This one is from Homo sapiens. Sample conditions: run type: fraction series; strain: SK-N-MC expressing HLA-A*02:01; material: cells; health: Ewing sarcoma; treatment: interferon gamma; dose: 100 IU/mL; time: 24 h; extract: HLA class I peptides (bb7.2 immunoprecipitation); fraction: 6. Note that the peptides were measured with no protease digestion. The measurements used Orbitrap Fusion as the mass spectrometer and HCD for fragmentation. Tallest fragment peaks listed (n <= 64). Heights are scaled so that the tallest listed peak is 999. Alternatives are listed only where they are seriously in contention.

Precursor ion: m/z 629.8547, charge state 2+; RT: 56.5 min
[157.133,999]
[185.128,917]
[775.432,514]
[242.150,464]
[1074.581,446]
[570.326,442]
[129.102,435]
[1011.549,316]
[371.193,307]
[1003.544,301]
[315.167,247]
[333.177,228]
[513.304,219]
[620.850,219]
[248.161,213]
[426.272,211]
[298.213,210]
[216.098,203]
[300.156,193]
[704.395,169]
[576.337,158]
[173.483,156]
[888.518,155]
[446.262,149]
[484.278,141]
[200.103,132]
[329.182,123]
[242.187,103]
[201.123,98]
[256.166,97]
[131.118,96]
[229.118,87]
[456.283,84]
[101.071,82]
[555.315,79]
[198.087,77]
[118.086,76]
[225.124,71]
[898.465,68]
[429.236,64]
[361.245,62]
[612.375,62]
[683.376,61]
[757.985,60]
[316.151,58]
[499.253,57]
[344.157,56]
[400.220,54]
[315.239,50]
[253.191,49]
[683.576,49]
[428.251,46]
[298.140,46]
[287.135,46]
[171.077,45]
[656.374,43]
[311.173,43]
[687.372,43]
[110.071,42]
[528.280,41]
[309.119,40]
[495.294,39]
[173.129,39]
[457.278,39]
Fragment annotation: [(248.161, "y2 +KT"), (361.245, "y3 +L"), (576.337, "y5 +SQ"), (704.395, "y6 +Q"), (775.432, "y7 +A"), (888.518, "y8 +I"), (1003.544, "y9 +D"), (1074.581, "y10 +A"), (185.128, "b2 +AL"), (256.166, "b3 +A"), (371.193, "b4 +D"), (484.278, "b5 +I"), (555.315, "b6 +A"), (683.376, "b7 +Q"), (898.465, "b9 +SQ"), (1011.549, "b10 +L"), (570.326, "b11²⁺ +K"), (687.372, "y6-NH3"), (157.133, "a2"), (456.283, "a5"), (620.850, "precursor-H2O²⁺"), (198.087, "internal QS-H2O"), (200.103, "internal AQ"), (201.123, "internal DI-CO"), (216.098, "internal QS"), (229.118, "internal DI"), (242.150, "internal QL"), (242.187, "internal LK"), (287.135, "internal AQS"), (300.156, "internal LAD"), (311.173, "internal SQL-H2O"), (329.182, "internal SQL"), (344.157, "internal QSQ"), (400.220, "internal IAQS"), (457.278, "internal SQLK"), (101.071, "imm. Q")]
Candidates, best first:
#1 ALADIAQSQLKT, very strong
Calculated mass: 1257.6929 Da
Share of listed intensity explained: 72%
Bond coverage: 9 of 11
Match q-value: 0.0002
Protein: Mediator of RNA polymerase II transcription subunit 21 (MED21, Q13503)
Organism: Homo sapiens
Neutral mass: 1257.695 Da